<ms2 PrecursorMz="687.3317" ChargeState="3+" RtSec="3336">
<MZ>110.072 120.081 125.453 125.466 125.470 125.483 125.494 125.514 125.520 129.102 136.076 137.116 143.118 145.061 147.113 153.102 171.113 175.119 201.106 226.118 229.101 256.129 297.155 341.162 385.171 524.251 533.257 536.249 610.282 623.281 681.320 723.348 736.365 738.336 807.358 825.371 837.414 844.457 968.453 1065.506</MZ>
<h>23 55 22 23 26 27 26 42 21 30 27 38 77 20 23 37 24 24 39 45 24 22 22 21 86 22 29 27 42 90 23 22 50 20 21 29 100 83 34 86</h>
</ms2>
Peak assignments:
* 147.113 = y1
* 536.249 = y4
* 623.281 = y5
* 736.365 = y6
* 837.414 = y7
* 968.453 = y8
* 1065.506 = y9
* 533.257 = y9^2
* 171.113 = b2
* 129.102 = y1-H2O
* 524.251 = y9-H2O^2
* 153.102 = b2-H2O
* 143.118 = a2
* 681.320 = precursor-H2O^3
* 145.061 = GS internal
* 201.106 = PM-CO internal
* 226.118 = PQ internal
* 229.101 = PM internal
* 256.129 = PSA internal
* 297.155 = PQA internal
* 385.171 = PSAE internal
* 610.282 = PSAEPQ internal
Candidate: AVPSAEPQAGSPMTLSC(cam)QTK - 0.90
Mods: carbamidomethylation on C17
Elemental formula: C85H142N24O31S2
Theoretical neutral mass: 2058.9714 Da
Precursor error: +0.9 ppm
Taxon: Homo sapiens
Measured neutral mass: 2058.973 Da
Order not shown by the fragments: A1-V2, P3-S11, C17-T19

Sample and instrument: The sample material stems from Homo sapiens. Burkitt lymphoma cell lysates digested; whole proteome and phosphotyrosine-enriched peptides analysed by LC-MS/MS on a Q Exactive. The sample: material: Burkitt lymphoma cells; extract: whole proteome; method: Q Exactive LC-MS/MS. Protease: trypsin. For these spectra the fragmentation method was HCD.